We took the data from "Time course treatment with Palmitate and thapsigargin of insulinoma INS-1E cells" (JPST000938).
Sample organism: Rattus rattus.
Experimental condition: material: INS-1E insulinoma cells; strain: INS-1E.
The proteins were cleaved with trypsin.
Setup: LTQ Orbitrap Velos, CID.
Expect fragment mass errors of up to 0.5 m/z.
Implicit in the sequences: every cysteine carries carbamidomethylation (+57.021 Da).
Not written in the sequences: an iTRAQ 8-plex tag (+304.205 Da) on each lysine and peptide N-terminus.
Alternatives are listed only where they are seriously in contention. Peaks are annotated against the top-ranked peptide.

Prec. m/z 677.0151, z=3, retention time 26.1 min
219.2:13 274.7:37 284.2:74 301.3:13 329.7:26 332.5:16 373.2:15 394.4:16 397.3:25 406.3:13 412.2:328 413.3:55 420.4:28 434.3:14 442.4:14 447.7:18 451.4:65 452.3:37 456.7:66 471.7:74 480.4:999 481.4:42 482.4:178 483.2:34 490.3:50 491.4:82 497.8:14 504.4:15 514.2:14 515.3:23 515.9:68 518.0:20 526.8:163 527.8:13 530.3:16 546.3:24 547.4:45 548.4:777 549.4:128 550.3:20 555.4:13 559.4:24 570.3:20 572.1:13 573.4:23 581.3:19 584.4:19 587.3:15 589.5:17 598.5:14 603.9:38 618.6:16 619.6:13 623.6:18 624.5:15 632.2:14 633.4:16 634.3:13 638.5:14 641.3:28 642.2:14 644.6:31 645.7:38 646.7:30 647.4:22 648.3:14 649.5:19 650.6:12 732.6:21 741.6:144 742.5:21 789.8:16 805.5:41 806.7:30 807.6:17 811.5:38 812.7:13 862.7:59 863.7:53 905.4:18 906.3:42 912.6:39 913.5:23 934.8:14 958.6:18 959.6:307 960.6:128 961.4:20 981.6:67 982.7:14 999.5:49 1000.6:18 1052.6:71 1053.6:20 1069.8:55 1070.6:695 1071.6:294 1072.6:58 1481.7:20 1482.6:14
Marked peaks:
m/z 451.4: y1
m/z 452.3: b1
m/z 480.4: y6++
m/z 491.4: b6-H2O++
m/z 515.9: y7++
m/z 526.8: b7-H2O++
m/z 548.4: y2
m/z 549.4: y2 13C
m/z 559.4: y8++
m/z 603.9: b9-H2O++
m/z 741.6: b11++
m/z 805.5: y4
m/z 811.5: b4
m/z 812.7: b4 13C
m/z 912.6: b5
m/z 913.5: b5 13C
m/z 959.6: y6
m/z 960.6: y6 13C
m/z 999.5: b6
m/z 1000.6: b6 13C
m/z 1052.6: b7-H2O
m/z 1053.6: b7-H2O 13C
m/z 1070.6: b7
m/z 1071.6: b7 13C
m/z 1481.7: b11
m/z 1482.6: b11 13C
Interpretation: M[Oxidation]ETETSAPGEQPK, probability 99%
Modified residues: oxidation on M1
Elemental formula: C71[13C]14H141N21[15N]2O31S
Precursor error: -3.0 ppm
Bonds covered: 8 of 12
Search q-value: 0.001
Residues whose order the peaks leave open: E2-E4, P8-G9, E10-Q11